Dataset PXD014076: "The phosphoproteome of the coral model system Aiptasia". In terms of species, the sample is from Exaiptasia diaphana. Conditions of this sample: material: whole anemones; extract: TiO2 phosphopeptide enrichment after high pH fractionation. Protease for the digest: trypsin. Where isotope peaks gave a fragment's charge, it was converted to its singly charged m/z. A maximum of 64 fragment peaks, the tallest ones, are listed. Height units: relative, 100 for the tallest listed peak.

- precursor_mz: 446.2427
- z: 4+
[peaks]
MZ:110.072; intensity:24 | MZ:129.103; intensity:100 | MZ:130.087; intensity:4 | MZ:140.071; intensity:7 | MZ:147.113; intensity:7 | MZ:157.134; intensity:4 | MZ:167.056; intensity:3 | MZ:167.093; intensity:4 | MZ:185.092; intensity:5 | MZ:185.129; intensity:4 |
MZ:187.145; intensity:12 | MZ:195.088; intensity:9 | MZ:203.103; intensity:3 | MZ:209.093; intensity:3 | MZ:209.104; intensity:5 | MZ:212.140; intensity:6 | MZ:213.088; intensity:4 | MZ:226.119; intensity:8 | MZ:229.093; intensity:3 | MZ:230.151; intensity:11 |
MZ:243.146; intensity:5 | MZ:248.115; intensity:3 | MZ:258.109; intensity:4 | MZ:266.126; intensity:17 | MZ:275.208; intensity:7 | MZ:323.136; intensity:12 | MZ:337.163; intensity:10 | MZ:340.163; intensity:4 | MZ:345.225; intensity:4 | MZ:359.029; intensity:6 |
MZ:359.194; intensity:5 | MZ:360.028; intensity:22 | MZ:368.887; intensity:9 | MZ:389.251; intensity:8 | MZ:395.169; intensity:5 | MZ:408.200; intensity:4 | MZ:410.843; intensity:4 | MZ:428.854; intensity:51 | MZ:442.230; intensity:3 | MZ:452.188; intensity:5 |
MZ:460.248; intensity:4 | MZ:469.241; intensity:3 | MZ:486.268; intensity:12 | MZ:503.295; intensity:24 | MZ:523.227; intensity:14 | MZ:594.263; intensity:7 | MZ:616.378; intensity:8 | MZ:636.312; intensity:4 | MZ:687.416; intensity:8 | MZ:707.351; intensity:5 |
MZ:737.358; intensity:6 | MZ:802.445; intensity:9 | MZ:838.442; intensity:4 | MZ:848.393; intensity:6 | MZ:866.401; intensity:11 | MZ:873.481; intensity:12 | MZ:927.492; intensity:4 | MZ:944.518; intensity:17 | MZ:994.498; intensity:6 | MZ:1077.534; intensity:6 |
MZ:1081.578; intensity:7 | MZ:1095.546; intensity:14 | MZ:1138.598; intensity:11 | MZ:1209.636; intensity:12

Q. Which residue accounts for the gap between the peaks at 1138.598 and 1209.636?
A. Subtraction gives 71.038, which matches the residue mass of alanine (A) (71.037).

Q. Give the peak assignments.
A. 147.113 y(1) +K | 275.208 y(2) +K | 389.251 y(3) +N | 503.295 y(4) +N | 616.378 y(5) +L | 687.416 y(6) +A | 802.445 y(7) +D | 873.481 y(8) +A | 944.518 y(9) +A | 1081.578 y(10) +H | 1138.598 y(11) +G | 1209.636 y(12) +A | 230.151 b(2) +TK | 359.194 b(3) +E | 838.442 b(8) | 1095.546 b(11) +AAD | 129.103 y(1)-H2O | 130.087 y(1)-NH3 | 486.268 y(4)-NH3 | 927.492 y(9)-NH3 | 212.140 b(2)-H2O | 442.230 b(4)-H2O | 1077.534 b(11)-H2O | 258.109 int. AAD | 266.126 int. AGH | 337.163 int. AGHA | 395.169 int. HAAD | 110.072 immonium H

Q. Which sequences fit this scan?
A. {"TKETIAGHAADALNNKK": "near certain"}

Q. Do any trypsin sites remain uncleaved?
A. 2 missed: after K2 and K16.

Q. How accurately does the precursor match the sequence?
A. The theoretical m/z is 446.2431, which gives an error of -0.8 ppm.